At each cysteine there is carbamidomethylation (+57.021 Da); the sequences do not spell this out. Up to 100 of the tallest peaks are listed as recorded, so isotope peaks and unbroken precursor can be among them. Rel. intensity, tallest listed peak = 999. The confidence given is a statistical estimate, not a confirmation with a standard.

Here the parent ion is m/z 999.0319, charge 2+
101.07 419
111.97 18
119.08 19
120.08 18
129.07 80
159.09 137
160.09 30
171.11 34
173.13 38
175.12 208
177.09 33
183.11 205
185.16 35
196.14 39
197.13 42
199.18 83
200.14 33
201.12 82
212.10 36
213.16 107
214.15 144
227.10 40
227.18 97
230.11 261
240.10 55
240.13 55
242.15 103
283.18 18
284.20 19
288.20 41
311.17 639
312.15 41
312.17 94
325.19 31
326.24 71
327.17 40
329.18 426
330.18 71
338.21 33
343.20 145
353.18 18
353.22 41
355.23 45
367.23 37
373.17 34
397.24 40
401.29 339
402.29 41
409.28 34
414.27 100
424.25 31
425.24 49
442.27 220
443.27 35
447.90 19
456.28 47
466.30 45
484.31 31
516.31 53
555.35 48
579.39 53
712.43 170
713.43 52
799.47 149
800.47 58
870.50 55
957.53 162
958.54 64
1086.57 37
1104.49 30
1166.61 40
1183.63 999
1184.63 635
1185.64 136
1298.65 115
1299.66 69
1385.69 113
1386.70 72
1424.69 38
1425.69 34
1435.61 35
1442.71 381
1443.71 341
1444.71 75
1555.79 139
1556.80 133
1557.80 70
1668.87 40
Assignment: VTQILGSDPESASPVDLIR [confident, 99%]
Modified residues: none; Elemental formula: C86H145N23O31; Calculated mass: 1996.0477 Da; Precursor mass error: +0.8 ppm; Share of listed intensity explained: 88%; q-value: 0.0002; Neutral mass: 1996.049 Da
Matched peaks:
imm(Q) 101.07
int(LG) 171.11
a2 173.13
y1 175.12
b2-18 183.11
int(PV) 197.13
int(IL-28) 199.18
b2 201.12
int(TQ-18) 212.10
int(QI-28) 214.15
int(PE) 227.10
int(IL) 227.18
int(TQ) 230.11
int(QI) 242.15
int(ILG) 284.20
y2 288.20
b3-18 311.17
b3-17 312.15
b3-18 M+1 312.17
int(TQI-18) 325.19
b3 329.18
b3 M+1 330.18
int(TQI) 343.20
int(QIL) 355.23
int(LGSD) 373.17
y3 401.29
y3 M+1 402.29
a4 414.27
b4-18 424.25
b4-17 425.24
b4 442.27
b4 M+1 443.27
int(TQIL) 456.28
y4 516.31
b5 555.35
y6 712.43
y6 M+1 713.43
y7 799.47
y7 M+1 800.47
y8 870.50
y9 957.53
y9 M+1 958.54
y10 1086.57
y11-17 1166.61
y11 1183.63
y11 M+1 1184.63
y11 M+2 1185.64
y12 1298.65
y12 M+1 1299.66
y13 1385.69
y13 M+1 1386.70
y14-18 1424.69
y14-18 M+1 1425.69
y14 1442.71
y14 M+1 1443.71
y14 M+2 1444.71
y15 1555.79
y15 M+1 1556.80
y15 M+2 1557.80
y16 1668.87

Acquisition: The sample material stems from Synechococcus elongatus PCC 7942 = FACHB-805. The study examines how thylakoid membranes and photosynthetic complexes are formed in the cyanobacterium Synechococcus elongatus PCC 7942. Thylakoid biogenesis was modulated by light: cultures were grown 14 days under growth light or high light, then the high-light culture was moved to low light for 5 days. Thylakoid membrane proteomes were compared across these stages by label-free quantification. Experimental condition: strain: PCC 7942; material: isolated thylakoid membranes; genotype: wild type; medium: BG11; treatment: growth light (40 µmol photons m-2 s-1); time: 14 days. Proteolytic enzyme: trypsin. The peptides were measured on Q Exactive.